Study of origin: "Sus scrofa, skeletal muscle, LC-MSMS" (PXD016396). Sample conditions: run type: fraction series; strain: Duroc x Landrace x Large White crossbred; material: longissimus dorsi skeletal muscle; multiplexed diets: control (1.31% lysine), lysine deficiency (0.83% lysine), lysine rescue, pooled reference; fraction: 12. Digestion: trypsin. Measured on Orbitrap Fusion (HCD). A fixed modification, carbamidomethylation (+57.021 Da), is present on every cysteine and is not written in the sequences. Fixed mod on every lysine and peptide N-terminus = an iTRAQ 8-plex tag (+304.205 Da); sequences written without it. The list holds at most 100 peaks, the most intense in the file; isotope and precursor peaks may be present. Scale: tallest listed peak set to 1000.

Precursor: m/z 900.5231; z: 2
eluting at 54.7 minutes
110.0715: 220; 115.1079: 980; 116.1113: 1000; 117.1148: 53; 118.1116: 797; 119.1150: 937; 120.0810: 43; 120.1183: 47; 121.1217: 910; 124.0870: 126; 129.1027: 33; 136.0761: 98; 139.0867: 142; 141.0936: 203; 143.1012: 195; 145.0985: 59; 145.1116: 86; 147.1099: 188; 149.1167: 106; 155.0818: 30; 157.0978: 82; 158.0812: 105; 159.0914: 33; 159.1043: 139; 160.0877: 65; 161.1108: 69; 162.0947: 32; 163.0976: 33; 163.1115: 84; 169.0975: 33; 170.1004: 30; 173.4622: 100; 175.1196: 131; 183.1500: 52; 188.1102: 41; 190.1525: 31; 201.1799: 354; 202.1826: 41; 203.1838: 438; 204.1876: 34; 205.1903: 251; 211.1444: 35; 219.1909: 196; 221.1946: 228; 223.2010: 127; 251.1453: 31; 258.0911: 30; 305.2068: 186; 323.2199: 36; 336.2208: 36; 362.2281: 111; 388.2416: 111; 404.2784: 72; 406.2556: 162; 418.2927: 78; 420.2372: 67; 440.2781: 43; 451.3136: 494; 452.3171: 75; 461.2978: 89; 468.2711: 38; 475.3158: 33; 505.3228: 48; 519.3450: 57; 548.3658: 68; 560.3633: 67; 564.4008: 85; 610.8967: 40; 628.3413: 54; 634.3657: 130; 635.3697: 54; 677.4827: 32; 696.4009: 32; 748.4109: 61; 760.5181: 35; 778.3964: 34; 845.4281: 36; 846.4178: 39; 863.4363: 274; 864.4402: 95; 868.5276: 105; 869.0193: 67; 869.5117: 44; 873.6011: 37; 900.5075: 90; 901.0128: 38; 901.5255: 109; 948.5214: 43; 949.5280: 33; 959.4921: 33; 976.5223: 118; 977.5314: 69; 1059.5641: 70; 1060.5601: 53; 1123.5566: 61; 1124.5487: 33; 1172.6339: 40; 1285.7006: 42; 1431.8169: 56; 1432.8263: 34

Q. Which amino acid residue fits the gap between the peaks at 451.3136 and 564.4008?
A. A difference of 113.0872 is observed; it matches leucine or isoleucine (L/I), residue mass 113.0841.

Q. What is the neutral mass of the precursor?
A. Mass (neutral) 1799.032 Da, computed as (m/z − 1.00728) × 2.

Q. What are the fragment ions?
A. y1 +K (451.31), y2 +I (564.40), y3 +L (677.48), b1 +T (406.26), b2 +L (519.35), b3 +D (634.37), b4 +N (748.41), b5 +D (863.44), b6 +I (976.52), b7 +M[Oxidation] (1123.56), y4-CH4SO (760.52), y5-CH4SO (873.60), b5-H2O (845.43), b5-NH3 (846.42), b6-NH3 (959.49), b7-CH4SO (1059.56), b8-CH4SO (1172.63), a6 (948.52), reporter (115.11), reporter (116.11), reporter (117.11), reporter (118.11), reporter (119.12), reporter (120.12), reporter (121.12), y1 isotope (452.32), b3 isotope (635.37), b5 isotope (864.44), a6 isotope (949.53), b6 isotope (977.53), b7-CH4SO isotope (1060.56)

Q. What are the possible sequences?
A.
1. TLDNDIM[Oxidation]LIK (0.99)

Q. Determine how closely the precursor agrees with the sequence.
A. The expected m/z is 900.5235, making the error -0.4 ppm.